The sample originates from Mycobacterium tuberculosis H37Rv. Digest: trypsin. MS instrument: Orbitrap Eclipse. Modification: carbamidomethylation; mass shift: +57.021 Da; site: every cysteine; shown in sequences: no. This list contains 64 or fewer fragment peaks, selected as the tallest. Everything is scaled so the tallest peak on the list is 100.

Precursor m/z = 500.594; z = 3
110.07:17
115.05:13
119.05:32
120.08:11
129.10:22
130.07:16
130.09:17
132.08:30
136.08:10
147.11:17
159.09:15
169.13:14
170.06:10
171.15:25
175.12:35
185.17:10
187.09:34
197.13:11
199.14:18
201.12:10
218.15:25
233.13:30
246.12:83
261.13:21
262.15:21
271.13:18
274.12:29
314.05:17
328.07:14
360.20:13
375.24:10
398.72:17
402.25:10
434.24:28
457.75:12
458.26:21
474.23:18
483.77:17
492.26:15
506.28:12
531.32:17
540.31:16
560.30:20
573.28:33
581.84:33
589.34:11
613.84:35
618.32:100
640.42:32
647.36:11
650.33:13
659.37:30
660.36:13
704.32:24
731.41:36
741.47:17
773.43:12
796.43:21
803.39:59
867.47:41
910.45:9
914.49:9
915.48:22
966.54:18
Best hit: SWM(ox)LVAHVDQVAK
Assignment confidence: near certain, 99%
Theoretical neutral mass: 1498.7602 Da | Bonds covered: 9 of 12 | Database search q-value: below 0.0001 | From protein: Possible dioxygenase (Rv3161c, O53311) | Location: 52-64 | Precursor neutral mass: 1498.760 Da
Peak annotations:
- 246.12: a2
- 867.47: y8
- 613.84: y11^2
- 581.84: y11-CH4SO^2
- 659.37: y6
- 274.12: b2
- 434.24: y8^2
- 218.15: y2
- 129.10: y1-H2O
- 796.43: y7
- 560.30: y5
- 966.54: y9
- 398.72: y7^2
- 147.11: y1
- 483.77: y9^2
- 130.09: y1-NH3
- 110.07: immonium H
- 540.31: y10^2
- 159.09: immonium W
- 360.20: internal-M(ox)LV
- 201.12: y2-NH3